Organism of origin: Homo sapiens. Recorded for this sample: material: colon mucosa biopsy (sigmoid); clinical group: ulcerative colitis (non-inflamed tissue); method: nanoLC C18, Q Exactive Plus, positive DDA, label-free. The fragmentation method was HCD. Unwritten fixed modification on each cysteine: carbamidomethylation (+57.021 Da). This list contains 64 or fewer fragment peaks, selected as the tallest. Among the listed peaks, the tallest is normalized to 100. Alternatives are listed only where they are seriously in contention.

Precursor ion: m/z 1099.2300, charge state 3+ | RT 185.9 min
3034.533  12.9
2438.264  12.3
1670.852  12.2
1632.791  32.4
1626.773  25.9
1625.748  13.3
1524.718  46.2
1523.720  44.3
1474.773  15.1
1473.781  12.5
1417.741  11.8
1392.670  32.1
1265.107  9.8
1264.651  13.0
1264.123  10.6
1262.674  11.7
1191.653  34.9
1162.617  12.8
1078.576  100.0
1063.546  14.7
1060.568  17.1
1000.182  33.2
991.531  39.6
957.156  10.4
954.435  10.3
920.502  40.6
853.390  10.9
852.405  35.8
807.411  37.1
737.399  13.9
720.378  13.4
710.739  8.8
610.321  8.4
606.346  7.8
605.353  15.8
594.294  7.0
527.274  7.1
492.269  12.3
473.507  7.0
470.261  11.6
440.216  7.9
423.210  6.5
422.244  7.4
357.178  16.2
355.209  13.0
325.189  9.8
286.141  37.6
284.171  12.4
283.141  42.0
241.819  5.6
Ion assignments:
284.171: y2
355.209: y3
492.269: y4
605.353: y5
720.378: y6
807.411: y7
920.502: y8
991.531: y9
1078.576: y10
1191.653: y11
1262.674: y12
1473.781: y14
737.399: y14 2+
1264.123: y24 2+
283.141: PNA internal
286.141: VAD internal
357.178: VADA internal
1474.773: y14 isotope
Proposed sequence: (carb)-KKVADALTNAVAHVDDMPNALSALSDLHAHK
Conf.: 0.90
Not ruled out: none found
PTMs: carbamylation on the N-terminus; Calculated monoisotopic mass: 3294.6779 Da; Error: -3.0 ppm; Intensity explained: 49%; Source protein: Hemoglobin subunit alpha (HBA1, P69905); Residues: 61-91; Species: Homo sapiens; Measured neutral mass: 3294.668 Da